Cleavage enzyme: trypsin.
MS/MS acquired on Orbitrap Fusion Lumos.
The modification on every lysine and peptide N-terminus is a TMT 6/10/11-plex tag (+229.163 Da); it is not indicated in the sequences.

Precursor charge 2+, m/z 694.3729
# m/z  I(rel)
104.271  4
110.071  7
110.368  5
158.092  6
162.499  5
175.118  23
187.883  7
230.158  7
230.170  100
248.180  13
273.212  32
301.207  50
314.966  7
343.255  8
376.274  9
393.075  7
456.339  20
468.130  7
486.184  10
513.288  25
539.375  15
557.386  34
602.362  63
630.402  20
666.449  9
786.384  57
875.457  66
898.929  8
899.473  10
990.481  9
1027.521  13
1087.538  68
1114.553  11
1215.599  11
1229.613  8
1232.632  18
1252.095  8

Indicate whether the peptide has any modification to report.
No, none to report.

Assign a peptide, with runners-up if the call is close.
1. APDGTDLQSVR - high

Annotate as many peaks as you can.
y1-NH3 = 158.092; y1 = 175.118; tag ion = 230.170; a1 = 273.212; b1 = 301.207; int PDGTD = 486.184; b3 = 513.288; y5 = 602.362; b6 = 786.384; y8 = 875.457; b7 = 899.473; y9 = 990.481; b8 = 1027.521; y10 = 1087.538; b9 = 1114.553

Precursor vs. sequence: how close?
The expected m/z is 694.3726, making the error +0.5 ppm.

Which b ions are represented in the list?
b1, b3, b6, b7, b8 and b9.

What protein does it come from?
Rho GTPase-activating protein 18 (ARHGAP18, A0A8C0PTZ3), residues 182 to 192.

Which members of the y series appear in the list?
y1, y5, y8, y9 and y10.